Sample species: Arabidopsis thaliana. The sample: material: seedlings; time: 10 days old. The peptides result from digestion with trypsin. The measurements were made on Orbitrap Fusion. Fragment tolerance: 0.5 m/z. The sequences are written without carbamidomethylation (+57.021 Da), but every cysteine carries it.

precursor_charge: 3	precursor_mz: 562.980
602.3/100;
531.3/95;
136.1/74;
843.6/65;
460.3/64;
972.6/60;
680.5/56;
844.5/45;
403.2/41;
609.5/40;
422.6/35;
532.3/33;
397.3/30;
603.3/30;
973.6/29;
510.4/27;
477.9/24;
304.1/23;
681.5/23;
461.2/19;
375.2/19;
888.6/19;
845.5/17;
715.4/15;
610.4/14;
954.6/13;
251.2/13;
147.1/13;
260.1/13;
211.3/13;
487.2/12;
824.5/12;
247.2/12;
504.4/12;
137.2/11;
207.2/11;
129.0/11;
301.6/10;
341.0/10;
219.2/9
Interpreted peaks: 147.1: y1 +K | 260.1: y2 +L | 397.3: y3 +H | 510.4: y4 +L | 609.5: y5 +V | 680.5: y6 +A | 341.0: y6 2+ | 843.6: y7 +Y | 972.6: y8 +E | 487.2: y8 2+ | 247.2: b2 +[Delta:H(2)C(2)]-YG | 304.1: b3 +G | 403.2: b4 +V | 460.3: b5 +G | 531.3: b6 +A | 602.3: b7 +A | 715.4: b8 +I | 504.4: b10 2+ +EY | 954.6: y8-H2O | 477.9: y8-H2O 2+ | 219.2: a2 | 375.2: a4 | 422.6: b9 2+ or y7 2+ | 136.1: Imm-Y | 461.2: b5 isotope | 532.3: b6 isotope | 603.3: b7 isotope | 610.4: y5 isotope | 681.5: y6 isotope | 844.5: y7 isotope | 973.6: y8 isotope
Likeliest peptide: [Delta:H(2)C(2)]-YGGVGAAIEYAVLHLK
How sure: 90%
Intensity explained: 90%
Precursor neutral mass: 1685.918 Da
Stretches of unproven order: Y1-G2